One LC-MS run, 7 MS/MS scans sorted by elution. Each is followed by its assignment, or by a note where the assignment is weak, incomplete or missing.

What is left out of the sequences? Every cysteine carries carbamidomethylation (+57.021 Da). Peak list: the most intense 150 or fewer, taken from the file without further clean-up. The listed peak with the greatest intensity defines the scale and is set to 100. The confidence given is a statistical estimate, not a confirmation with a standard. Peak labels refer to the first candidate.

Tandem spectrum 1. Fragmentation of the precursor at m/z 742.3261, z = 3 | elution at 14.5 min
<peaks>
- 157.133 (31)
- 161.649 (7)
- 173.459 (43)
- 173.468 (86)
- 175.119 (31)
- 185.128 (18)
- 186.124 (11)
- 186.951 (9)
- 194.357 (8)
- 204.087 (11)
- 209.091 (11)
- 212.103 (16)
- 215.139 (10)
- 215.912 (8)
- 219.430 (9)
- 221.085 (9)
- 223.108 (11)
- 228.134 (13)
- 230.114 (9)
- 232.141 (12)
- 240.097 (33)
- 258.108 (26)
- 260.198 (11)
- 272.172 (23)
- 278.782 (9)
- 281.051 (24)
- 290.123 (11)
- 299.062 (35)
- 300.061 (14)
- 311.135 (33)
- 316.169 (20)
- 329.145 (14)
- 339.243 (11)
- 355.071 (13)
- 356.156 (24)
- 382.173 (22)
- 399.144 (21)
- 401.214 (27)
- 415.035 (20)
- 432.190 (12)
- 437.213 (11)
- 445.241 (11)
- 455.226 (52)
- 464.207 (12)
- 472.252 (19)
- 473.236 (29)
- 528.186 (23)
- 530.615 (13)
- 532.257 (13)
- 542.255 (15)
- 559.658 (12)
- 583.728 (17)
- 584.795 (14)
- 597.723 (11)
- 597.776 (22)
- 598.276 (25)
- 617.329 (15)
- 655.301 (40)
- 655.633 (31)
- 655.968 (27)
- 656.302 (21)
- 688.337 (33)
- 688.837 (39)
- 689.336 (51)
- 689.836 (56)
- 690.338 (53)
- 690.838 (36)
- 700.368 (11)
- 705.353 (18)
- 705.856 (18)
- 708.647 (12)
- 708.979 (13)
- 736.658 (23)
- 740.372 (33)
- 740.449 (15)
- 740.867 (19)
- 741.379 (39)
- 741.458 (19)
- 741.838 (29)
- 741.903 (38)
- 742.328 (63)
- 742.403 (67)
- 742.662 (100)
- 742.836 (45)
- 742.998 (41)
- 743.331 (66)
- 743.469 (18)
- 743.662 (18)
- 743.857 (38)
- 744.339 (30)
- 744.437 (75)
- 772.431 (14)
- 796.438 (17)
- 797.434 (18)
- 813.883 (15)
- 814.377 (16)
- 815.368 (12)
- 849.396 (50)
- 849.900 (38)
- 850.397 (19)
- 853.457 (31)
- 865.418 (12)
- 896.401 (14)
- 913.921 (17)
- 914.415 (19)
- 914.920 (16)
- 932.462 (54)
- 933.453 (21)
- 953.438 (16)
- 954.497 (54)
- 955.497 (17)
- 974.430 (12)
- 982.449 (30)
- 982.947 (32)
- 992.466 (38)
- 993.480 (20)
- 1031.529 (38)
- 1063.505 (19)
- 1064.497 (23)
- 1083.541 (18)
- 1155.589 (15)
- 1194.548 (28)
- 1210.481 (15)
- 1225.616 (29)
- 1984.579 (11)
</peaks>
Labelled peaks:
* 742.662 = precursor(3+) M+1
* 743.331 = precursor(3+) M+3
* 742.328 = precursor(3+)
* 932.462 = y8
* 849.396 = y16(2+)
* 742.998 = precursor(3+) M+2
* 655.301 = y18(3+)
* 1031.529 = y9
* 849.900 = y16(2+) M+1
* 982.947 = y18(2+) M+1
* 175.119 = y1
* 655.633 = y18(3+) M+1
* 982.449 = y18(2+)
* 1225.616 = y11
* 655.968 = y18(3+) M+2
* 736.658 = precursor-NH3(3+)
* 528.186 = b4
* 656.302 = y18(3+) M+3
* 399.144 = b3
* 914.415 = y17(2+) M+1
* 850.397 = y16(2+) M+2
* 705.856 = y13(2+) M+1
* 705.353 = y13(2+)
* 913.921 = y17(2+)
* 814.377 = y15(2+) M+1
* 914.920 = y17(2+) M+2
* 813.883 = y15(2+)
* 584.795 = y10(2+)
* 772.431 = y7
* 708.979 = y19(3+) M+1
* 708.647 = y19(3+)
* 597.723 = b11(2+)
Suggested sequence: TCHEAGCPSGHVCEIQAGVR
ID confidence: high, 99%
Error: -0.3 ppm; Bond coverage: 12 of 19; Measured neutral mass: 2223.956 Da

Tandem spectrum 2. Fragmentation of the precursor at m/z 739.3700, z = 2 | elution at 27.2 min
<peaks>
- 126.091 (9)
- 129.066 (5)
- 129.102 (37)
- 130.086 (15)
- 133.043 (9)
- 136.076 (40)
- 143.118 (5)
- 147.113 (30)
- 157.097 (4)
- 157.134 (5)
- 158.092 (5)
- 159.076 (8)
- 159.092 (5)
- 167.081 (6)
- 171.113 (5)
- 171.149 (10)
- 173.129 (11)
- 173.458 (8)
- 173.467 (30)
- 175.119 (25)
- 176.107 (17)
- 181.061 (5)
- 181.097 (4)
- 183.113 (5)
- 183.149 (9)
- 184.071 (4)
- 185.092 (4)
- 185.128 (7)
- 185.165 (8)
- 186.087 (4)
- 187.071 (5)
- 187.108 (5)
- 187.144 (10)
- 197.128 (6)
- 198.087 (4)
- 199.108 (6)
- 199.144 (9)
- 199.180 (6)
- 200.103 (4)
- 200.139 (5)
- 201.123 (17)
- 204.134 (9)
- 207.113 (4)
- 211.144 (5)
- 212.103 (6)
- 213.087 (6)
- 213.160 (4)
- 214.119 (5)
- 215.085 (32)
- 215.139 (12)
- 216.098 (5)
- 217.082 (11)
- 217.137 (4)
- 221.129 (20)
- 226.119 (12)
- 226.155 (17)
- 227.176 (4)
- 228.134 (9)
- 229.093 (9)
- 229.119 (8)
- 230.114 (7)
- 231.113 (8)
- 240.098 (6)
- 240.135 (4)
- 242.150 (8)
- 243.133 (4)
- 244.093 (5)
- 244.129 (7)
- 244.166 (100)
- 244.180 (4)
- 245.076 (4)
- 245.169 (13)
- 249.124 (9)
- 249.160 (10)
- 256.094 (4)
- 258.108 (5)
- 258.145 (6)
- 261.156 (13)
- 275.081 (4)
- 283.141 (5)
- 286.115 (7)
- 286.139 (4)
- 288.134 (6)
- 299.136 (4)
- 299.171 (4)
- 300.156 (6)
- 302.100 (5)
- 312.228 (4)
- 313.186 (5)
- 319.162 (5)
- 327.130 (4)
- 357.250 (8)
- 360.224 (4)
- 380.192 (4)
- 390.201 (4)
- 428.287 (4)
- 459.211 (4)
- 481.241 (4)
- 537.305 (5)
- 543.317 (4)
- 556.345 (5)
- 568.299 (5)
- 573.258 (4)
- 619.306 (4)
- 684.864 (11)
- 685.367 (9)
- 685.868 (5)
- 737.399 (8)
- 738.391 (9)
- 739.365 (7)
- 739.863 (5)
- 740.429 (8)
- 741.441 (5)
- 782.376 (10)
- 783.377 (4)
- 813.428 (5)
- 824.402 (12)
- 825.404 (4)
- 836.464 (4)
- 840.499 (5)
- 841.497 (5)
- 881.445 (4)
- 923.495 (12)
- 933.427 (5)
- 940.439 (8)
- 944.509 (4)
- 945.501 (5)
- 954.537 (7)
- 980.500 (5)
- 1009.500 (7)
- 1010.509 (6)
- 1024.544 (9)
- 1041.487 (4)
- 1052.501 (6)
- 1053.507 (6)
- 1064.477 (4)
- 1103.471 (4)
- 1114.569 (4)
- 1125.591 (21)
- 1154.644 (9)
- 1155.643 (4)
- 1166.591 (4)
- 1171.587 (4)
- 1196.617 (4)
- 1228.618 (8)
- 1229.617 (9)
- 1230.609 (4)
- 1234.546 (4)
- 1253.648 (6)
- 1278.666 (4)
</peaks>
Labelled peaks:
* 244.166 = y2
* 129.102 = y1-H2O
* 147.113 = y1
* 221.129 = a2
* 226.155 = y2-H2O
* 130.086 = y1-NH3
* 245.169 = y2 M+1
* 133.043 = imm. C(cam)
* 249.124 = b2
* 1229.617 = y12 M+1
* 1228.618 = y12
* 357.250 = y3
* 231.113 = b2-H2O
* 286.115 = int. NGN
* 954.537 = y9
* 288.134 = b3-H2O
* 840.499 = y8
* 216.098 = int. TGG
* 556.345 = y5
* 841.497 = y8 M+1
* 313.186 = int. LQA
* 1171.587 = y11
* 198.087 = int. TGG-H2O
* 275.081 = int. GGC
* 428.287 = y4
* 1114.569 = y10
Suggested sequence: FTGGCNGNLQAIPK at M+1
ID confidence: high, 99%
Bond coverage: 10 of 13; Measured neutral mass: 1476.725 Da (M+1 peak)

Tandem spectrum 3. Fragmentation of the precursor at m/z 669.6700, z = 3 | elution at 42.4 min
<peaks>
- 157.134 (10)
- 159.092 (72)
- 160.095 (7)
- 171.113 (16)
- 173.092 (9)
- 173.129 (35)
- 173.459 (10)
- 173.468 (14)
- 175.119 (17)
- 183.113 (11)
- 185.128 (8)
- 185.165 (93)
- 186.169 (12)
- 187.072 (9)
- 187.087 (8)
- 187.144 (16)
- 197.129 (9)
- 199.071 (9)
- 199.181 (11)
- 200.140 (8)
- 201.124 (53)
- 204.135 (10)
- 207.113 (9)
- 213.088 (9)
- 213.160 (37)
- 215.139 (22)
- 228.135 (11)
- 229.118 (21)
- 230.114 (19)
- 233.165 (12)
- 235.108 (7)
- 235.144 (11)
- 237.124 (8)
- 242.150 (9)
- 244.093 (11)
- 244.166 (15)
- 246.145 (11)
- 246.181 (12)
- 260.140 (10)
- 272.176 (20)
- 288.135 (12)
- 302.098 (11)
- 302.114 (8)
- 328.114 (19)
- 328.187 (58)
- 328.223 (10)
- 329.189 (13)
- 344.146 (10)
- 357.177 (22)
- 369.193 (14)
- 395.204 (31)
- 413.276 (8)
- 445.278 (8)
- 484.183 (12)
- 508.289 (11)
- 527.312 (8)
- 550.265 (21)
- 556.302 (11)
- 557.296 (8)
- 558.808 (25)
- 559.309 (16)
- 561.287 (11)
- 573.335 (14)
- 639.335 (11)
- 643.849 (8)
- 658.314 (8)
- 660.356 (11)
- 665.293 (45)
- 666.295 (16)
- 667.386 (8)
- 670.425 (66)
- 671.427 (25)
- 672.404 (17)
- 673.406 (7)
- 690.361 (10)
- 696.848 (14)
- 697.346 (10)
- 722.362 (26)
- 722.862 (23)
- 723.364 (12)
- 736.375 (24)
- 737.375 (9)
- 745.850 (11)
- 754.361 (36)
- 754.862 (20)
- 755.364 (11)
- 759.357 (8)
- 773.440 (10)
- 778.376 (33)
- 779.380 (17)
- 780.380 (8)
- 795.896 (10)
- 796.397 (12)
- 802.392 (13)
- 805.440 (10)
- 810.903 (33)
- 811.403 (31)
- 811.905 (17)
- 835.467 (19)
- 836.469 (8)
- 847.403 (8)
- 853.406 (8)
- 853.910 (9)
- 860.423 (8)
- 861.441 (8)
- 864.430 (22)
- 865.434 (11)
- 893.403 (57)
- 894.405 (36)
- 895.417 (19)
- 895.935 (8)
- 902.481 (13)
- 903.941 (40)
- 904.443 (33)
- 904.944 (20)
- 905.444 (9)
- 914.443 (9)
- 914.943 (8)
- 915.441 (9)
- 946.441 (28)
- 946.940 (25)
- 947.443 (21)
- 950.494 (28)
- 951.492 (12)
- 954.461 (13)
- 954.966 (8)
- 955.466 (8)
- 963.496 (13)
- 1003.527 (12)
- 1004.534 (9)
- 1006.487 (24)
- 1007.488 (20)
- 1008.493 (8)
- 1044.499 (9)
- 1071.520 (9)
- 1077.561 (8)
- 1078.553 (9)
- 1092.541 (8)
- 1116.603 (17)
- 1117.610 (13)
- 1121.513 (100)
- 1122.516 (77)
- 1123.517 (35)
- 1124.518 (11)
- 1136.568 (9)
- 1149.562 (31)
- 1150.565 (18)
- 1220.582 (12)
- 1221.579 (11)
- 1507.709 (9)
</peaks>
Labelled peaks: none
Suggested sequence: no confident match
Measured neutral mass: 2005.988 Da

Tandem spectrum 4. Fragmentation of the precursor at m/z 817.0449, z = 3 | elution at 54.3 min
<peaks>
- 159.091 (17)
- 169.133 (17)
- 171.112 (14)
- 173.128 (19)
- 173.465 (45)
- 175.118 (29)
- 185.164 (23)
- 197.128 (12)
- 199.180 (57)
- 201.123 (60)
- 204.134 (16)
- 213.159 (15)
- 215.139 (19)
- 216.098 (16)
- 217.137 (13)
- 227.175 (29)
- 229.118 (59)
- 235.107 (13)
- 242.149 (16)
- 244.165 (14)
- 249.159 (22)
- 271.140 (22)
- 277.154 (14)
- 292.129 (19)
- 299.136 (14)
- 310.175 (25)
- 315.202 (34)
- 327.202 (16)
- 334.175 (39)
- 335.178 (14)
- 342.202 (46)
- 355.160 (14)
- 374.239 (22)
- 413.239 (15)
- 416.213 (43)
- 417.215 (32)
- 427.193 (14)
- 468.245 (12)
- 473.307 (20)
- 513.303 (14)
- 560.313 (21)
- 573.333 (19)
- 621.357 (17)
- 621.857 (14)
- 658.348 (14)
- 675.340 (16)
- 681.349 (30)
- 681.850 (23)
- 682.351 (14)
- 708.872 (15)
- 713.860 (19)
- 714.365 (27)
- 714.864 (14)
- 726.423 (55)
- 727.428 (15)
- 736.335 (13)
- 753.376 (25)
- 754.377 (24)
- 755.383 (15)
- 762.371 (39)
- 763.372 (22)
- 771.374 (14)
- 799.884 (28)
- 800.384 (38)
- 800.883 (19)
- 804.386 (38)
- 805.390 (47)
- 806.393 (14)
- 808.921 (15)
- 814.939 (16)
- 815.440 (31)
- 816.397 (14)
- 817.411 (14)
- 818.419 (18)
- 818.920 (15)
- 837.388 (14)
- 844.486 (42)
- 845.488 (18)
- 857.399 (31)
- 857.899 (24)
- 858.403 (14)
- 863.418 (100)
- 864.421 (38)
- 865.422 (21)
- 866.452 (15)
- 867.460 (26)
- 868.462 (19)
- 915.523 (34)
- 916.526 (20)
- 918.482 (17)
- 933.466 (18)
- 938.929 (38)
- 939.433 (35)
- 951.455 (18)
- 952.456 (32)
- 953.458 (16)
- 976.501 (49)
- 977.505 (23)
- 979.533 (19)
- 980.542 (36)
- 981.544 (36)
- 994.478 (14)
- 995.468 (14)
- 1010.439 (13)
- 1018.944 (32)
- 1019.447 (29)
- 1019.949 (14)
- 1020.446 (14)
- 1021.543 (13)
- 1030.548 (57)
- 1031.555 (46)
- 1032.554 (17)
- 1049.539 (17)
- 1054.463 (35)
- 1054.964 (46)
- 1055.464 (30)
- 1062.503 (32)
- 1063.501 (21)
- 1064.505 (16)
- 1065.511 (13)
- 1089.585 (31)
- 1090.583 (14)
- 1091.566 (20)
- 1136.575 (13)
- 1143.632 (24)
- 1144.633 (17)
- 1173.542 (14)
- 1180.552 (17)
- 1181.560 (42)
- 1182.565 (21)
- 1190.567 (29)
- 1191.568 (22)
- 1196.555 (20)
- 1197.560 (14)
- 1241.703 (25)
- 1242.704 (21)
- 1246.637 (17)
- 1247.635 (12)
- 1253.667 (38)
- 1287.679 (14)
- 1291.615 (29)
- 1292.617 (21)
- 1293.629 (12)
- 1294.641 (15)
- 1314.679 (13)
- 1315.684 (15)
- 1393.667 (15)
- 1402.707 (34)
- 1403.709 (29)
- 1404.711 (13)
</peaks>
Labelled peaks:
* 201.123 = a2
* 229.118 = b2
* 726.423 = y6
* 1054.964 = y19(2+) M+1
* 342.202 = b3
* 762.371 = y14-H2O(2+)
* 938.929 = y17(2+)
* 800.384 = y15(2+) M+1
* 939.433 = y17(2+) M+1
* 1054.463 = y19(2+)
* 1018.944 = y18(2+)
* 857.399 = y16(2+)
* 1055.464 = y19(2+) M+2
* 175.118 = y1
* 1019.447 = y18(2+) M+1
* 799.884 = y15(2+)
* 714.365 = y13(2+) M+1
* 857.899 = y16(2+) M+1
* 713.860 = y13(2+)
* 800.883 = y15(2+) M+2
* 327.202 = int. NVL
* 413.239 = b4
* 727.428 = y6 M+1
* 1020.446 = y18(2+) M+3
* 1019.949 = y18(2+) M+2
* 771.374 = y14(2+)
* 714.864 = y13(2+) M+2
* 858.403 = y16(2+) M+2
* 736.335 = b6
* 1010.439 = y18-NH3(2+)
* 1021.543 = y9
Suggested sequence: DLIACYDGN[Deamidated]GSNFGTHPQNVLR
ID confidence: fairly high, 95%
Error: +0.0 ppm; Bond coverage: 11 of 21; Measured neutral mass: 2448.113 Da

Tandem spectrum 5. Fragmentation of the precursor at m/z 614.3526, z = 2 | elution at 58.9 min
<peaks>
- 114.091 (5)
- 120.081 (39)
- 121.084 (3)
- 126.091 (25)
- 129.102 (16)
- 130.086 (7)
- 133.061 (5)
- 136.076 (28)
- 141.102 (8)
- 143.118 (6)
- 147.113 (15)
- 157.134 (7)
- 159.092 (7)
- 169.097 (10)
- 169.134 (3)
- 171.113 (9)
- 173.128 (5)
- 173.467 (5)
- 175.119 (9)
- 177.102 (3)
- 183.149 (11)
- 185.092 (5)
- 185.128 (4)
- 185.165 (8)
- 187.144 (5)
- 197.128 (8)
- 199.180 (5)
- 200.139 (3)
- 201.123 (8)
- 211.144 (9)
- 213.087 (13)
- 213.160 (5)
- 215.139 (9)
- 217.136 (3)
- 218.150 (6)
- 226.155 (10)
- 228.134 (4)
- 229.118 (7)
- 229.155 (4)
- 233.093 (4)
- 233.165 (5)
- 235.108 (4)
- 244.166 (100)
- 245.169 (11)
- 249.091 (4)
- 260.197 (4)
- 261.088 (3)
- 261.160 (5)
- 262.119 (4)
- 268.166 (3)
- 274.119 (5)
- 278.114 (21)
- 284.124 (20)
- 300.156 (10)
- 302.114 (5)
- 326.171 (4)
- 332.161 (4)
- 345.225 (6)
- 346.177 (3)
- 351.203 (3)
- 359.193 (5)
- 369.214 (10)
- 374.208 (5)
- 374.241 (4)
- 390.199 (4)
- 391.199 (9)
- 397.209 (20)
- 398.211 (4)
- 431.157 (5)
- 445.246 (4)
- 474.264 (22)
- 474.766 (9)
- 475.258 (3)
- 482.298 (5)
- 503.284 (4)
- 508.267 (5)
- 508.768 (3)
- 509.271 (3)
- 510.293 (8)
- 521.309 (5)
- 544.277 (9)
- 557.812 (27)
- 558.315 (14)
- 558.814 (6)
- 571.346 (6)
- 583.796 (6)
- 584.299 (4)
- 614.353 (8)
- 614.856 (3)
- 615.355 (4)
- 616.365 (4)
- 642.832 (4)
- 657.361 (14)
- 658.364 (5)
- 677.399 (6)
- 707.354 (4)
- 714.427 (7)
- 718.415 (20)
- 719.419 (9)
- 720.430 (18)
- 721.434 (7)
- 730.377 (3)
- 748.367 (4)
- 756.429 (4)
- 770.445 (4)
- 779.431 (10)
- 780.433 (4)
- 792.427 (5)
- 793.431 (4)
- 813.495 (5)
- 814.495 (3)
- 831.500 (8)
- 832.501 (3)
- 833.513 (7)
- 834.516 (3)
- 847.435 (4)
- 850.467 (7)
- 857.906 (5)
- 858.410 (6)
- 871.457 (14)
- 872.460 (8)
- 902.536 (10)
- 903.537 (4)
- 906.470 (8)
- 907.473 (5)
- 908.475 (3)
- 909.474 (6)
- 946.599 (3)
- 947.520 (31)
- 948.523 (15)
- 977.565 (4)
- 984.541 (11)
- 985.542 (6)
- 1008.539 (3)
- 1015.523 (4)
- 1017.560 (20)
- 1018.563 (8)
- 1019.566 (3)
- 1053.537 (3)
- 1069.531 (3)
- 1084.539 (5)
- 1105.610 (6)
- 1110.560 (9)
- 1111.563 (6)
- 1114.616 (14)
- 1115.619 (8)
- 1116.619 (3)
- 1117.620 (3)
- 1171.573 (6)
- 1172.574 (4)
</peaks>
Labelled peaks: none
Suggested sequence: no peptide assigned
Measured neutral mass: 1226.691 Da

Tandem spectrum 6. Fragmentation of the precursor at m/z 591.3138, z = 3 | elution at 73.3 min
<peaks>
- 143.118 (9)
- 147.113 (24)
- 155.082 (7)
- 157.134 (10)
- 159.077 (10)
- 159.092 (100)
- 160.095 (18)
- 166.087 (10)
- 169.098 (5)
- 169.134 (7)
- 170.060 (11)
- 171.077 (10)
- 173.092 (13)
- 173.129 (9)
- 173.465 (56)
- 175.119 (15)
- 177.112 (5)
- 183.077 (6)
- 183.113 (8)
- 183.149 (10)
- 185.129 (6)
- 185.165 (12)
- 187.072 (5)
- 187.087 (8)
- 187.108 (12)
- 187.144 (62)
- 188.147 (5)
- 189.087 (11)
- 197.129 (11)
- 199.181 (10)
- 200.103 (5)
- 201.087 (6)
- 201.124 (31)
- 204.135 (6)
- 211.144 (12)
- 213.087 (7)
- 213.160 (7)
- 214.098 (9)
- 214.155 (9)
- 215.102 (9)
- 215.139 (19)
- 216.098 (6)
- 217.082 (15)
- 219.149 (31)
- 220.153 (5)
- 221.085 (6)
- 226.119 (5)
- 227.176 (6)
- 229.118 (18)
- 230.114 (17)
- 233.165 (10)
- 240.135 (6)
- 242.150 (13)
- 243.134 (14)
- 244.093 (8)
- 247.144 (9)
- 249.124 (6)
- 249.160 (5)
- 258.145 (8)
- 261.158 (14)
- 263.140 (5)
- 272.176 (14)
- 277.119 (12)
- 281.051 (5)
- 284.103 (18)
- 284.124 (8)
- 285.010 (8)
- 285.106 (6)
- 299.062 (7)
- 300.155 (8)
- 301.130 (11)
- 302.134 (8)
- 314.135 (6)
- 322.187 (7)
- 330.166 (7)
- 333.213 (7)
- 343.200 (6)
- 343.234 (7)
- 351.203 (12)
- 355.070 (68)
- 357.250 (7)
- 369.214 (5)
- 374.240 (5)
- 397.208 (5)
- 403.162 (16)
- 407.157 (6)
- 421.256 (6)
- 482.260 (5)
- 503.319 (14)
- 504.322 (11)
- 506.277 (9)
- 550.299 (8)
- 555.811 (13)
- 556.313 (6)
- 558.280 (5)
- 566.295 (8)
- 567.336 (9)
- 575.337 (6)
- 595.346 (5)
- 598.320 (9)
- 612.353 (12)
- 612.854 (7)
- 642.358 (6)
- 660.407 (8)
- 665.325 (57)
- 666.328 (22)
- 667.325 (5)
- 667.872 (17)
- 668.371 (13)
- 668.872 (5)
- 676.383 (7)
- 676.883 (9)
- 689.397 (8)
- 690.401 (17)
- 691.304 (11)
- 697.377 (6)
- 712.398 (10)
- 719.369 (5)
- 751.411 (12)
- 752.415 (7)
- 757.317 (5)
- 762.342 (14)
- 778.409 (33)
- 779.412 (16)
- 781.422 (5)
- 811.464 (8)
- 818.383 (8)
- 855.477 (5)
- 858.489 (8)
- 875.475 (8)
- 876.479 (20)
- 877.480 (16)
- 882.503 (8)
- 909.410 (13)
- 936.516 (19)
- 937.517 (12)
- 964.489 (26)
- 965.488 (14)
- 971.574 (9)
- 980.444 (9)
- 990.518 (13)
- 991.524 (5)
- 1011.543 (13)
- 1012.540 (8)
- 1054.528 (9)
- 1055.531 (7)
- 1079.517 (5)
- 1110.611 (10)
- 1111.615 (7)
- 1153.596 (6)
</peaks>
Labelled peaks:
* 147.113 = y1
* 667.872 = y12-NH3(2+)
* 668.371 = y12-NH3(2+) M+1
* 555.811 = y10(2+)
* 1011.543 = y9
* 612.353 = y11(2+)
* 712.398 = y6
* 1110.611 = y10
* 506.277 = y9(2+)
* 676.883 = y12(2+) M+1
* 258.145 = y2-H2O
* 811.464 = y7
* 1012.540 = y9 M+1
* 882.503 = y8
* 612.854 = y11(2+) M+1
* 1111.615 = y10 M+1
* 213.087 = b2-H2O
* 676.383 = y12(2+)
* 556.313 = y10(2+) M+1
* 575.337 = y5
* 314.135 = b3-H2O
* 668.872 = y12-NH3(2+) M+2
Suggested sequence: ETTSQIVEAVHSVLEK at M+2
ID confidence: fairly high, 90%
Bond coverage: 9 of 15; Measured neutral mass: 1770.920 Da (M+2 peak)

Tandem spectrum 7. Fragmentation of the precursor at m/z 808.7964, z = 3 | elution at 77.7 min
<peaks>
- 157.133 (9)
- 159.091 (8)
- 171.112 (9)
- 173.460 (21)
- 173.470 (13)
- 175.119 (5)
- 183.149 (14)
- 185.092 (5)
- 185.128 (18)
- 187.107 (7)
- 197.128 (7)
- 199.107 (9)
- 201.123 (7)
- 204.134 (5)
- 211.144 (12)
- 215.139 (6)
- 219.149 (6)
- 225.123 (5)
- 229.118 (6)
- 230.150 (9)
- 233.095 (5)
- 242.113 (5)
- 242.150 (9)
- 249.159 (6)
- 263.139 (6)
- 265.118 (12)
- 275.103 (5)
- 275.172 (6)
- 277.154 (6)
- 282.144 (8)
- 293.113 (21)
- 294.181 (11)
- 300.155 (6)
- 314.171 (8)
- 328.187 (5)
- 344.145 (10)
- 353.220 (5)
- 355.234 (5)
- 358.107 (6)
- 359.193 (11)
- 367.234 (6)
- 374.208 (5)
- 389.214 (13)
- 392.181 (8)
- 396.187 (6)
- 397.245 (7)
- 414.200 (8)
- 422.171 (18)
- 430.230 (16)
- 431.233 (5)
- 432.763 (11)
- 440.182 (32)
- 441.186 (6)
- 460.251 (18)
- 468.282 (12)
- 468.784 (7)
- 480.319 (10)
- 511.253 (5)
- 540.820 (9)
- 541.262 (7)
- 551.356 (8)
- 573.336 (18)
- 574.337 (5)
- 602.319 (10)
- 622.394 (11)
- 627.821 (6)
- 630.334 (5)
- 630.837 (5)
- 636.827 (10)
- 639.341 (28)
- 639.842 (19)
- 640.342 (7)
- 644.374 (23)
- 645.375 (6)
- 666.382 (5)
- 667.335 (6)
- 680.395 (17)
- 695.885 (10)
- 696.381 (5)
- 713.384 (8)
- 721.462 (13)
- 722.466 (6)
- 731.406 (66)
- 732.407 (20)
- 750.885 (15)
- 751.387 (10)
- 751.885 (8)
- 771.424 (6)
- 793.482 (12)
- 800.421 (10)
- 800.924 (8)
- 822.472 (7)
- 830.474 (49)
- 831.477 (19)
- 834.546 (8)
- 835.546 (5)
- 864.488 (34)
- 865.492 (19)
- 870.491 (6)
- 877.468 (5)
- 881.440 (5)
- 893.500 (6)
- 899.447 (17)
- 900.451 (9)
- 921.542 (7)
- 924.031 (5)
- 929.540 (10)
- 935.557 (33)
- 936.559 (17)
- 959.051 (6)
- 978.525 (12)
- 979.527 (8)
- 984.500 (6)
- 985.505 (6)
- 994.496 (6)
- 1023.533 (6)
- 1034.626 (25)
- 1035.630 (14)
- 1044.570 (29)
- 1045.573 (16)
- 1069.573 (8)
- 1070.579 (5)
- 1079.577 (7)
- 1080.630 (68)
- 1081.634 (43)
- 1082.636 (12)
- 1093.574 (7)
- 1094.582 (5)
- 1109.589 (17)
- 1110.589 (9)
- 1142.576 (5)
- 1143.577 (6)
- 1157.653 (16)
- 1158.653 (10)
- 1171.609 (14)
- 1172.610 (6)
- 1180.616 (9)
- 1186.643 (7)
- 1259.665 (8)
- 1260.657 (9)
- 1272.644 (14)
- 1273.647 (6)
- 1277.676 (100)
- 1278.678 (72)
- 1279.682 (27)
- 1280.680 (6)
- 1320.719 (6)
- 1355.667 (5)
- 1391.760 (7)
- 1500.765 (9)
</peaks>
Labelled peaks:
* 1277.676 = y12
* 1278.678 = y12 M+1
* 864.488 = y8
* 935.557 = b10
* 639.341 = y12(2+)
* 1279.682 = y12 M+2
* 1034.626 = b11
* 639.842 = y12(2+) M+1
* 865.492 = y8 M+1
* 185.128 = b2
* 936.559 = b10 M+1
* 1035.630 = b11 M+1
* 793.482 = b8
* 978.525 = y9
* 294.181 = y2
* 695.885 = y13(2+)
* 1260.657 = y12-NH3
* 157.133 = a2
* 242.150 = int. VAA
* 1180.616 = y11
* 414.200 = int. PTTN
* 282.144 = int. PTT-H2O
* 979.527 = y9 M+1
* 1259.665 = y12-H2O
* 640.342 = y12(2+) M+2
* 1079.577 = y10
* 367.234 = int. PIGV
* 277.154 = y2-NH3
* 1280.680 = y12 M+3
* 300.155 = int. PTT
* 511.253 = int. PTTNP
* 328.187 = b3
* 696.381 = y13(2+) M+1
* 666.382 = y6
* 355.234 = int. AAVI
* 630.837 = y12-H2O(2+) M+1
* 204.134 = y3(2+)
* 630.334 = y12-H2O(2+)
Suggested sequence: IAE[Methyl]PIGVVAAVIPTTNPTSTAIFK
ID confidence: very low, 25%
Not ruled out: another sequence or form, medium, 75%
Measured neutral mass: 2423.367 Da

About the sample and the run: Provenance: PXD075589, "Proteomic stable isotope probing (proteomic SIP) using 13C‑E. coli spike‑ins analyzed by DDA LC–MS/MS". Fecal and culture pellets lysed in SDS/DTT with sonication, TCA/acetone precipitation, urea resolubilisation, iodoacetamide alkylation, FASP trypsin digestion, desalting; spike-in mixes analysed by nanoLC-MS/MS (XSelect CSH C18) on Orbitrap Fusion in DDA mode. Conditions of this sample: organism: mouse gut microbiome with Escherichia coli spike-in; material: feces peptides spiked with E. coli peptides; treatment: 13C-labeled E. coli peptide spike-in; dose: 2 atom% 13C. Protein digestion was performed with trypsin. The instrument in this experiment was Orbitrap Fusion; ions were fragmented by HCD.